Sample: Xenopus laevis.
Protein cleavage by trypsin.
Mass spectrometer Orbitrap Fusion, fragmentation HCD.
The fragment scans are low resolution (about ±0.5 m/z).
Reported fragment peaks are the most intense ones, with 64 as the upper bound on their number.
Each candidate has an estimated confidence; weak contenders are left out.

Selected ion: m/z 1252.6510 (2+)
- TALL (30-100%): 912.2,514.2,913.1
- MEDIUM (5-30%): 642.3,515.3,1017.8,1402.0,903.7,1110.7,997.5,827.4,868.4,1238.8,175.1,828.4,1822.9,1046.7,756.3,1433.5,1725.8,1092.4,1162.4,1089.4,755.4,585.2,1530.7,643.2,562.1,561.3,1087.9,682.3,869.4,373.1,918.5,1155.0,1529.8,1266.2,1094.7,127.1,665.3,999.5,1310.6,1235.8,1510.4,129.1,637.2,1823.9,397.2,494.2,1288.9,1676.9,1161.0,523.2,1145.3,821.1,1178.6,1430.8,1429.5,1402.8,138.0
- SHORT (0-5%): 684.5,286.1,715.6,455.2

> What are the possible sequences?
VSVQGPNPPVQYQNQLLQPNQR 99%

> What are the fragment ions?
175.1: y1 +R, 514.2: y4 +PNQ, 642.3: y5 +Q, 755.4: y6 +L, 868.4: y7 +L, 1529.8: y12, 1725.8: y14 +PV, 1822.9: y15 +P, 912.2: y15^2+, 1017.8: y17^2+ +PN, 682.3: b7, 397.2: b4-NH3, 665.3: b7-NH3, 515.3: y4 iso1, 643.2: y5 iso1, 1823.9: y15 iso1

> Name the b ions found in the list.
b7.

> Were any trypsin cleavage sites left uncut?
The peptide contains none.